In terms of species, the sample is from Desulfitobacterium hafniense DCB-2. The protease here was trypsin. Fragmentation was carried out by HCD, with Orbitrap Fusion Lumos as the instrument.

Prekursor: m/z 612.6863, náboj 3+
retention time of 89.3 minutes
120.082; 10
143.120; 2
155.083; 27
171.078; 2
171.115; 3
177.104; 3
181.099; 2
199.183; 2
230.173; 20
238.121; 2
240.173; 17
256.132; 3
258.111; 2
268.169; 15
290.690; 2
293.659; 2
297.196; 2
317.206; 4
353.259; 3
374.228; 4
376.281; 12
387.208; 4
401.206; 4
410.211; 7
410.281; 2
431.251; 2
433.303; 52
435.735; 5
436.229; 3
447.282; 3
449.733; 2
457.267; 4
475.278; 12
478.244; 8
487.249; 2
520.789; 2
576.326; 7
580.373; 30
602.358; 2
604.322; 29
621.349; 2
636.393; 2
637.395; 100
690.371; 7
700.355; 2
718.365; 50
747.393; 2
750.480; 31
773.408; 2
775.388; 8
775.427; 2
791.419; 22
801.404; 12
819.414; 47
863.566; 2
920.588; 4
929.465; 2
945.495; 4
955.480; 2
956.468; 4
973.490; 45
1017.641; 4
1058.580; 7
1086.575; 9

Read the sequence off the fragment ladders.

A precursor at m/z 612.6863 with charge 3+ means a neutral mass of 1835.037 Da.

From the C-terminus, the y series, with water plus one proton (19.018) as its origin:
y1 376.281: +357.263 = K(+229.16)
y2 433.303: +57.022 = G
y3 580.373: +147.070 = F
y4 637.395: +57.022 = G
y5 750.480: +113.085 = L/I
y6 863.566: +113.086 = L/I
y7 920.588: +57.022 = G
y8 1017.641: +97.053 = P
The whole peptide (MH+) lies 818.40 above the last y ion, matching a gap (residues unknown)

b ladder, read from the N-terminal end, beginning with a proton (1.007):
b1 317.206: +316.199 = S with the terminal +229.16
b2 374.228: +57.022 = G
b3 475.278: +101.050 = T
b4 604.322: +129.044 = E
b5 718.365: +114.043 = N
b6 819.414: +101.049 = T
b8 973.490: +154.076 = a gap that may be G + P (this step gives no order)
b9 1086.575: +113.085 = L/I

[TMT6plex]-SGTENTPGIIGFGK[TMT6plex] is the matched peptide, and its calculated mass is 1835.019 Da. The mass differences alone cannot distinguish L from I.

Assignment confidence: 99%
Marked peaks:
- 376.281: y1 +K[TMT6plex]
- 433.303: y2 +G
- 580.373: y3 +F
- 290.690: y3^2
- 637.395: y4 +G
- 750.480: y5 +I
- 863.566: y6 +I
- 920.588: y7 +G
- 1017.641: y8 +P
- 317.206: b1 +[TMT6plex]-S
- 374.228: b2 +G
- 475.278: b3 +T
- 604.322: b4 +E
- 718.365: b5 +N
- 819.414: b6 +T
- 973.490: b8 +PG
- 1086.575: b9 +I
- 457.267: b3-H2O
- 700.355: b5-H2O
- 801.404: b6-H2O
- 955.480: b8-H2O
- 956.468: b8-NH3
- 447.282: a3
- 576.326: a4
- 690.371: a5
- 791.419: a6
- 945.495: a8
- 1058.580: a9
- 143.120: internal GI-CO
- 155.083: internal PG
- 171.115: internal GI
- 238.121: internal TPG-H2O
- 256.132: internal TPG
- 268.169: internal PGI
- 120.082: immonium F
- 230.173: cleaved tag